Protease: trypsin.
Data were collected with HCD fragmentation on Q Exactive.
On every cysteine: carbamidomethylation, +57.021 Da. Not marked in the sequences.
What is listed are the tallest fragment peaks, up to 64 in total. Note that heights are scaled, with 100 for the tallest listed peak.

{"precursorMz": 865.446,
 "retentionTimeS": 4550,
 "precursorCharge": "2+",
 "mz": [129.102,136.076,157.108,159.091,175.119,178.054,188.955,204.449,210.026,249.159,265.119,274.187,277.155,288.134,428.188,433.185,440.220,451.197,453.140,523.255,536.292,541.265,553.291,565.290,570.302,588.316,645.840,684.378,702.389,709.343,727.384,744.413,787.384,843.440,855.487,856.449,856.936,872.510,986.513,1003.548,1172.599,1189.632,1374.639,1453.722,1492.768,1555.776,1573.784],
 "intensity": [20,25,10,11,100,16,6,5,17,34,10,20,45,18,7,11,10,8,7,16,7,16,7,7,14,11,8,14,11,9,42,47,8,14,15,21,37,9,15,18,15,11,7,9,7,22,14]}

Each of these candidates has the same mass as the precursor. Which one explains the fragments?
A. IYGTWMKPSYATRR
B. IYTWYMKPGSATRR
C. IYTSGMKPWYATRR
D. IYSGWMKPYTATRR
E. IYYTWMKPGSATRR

E.

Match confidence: high, 99%
Identified fragments: Imm-Y (136.076), y(1)-H2O (157.108), Imm-W (159.091), y(1) (175.119), a(2) (249.159), internal YT (265.119), b(2) (277.155), internal TW (288.134), internal YTW-H2O (433.185), b(3) (440.220), internal YTW (451.197), b(4)-H2O (523.255), b(4) (541.265), internal PGSATR (570.302), y(11)^2 (645.840), b(5)-H2O (709.343), y(12)^2 (727.384), y(7) (744.413), y(8)-NH3 (855.487), precursor-H2O^2 (856.449), precursor-NH3^2 (856.936), y(8) (872.510), y(9)-NH3 (986.513), y(9) (1003.548), y(10)-NH3 (1172.599), y(10) (1189.632), y(12) (1453.722), b(13) (1555.776)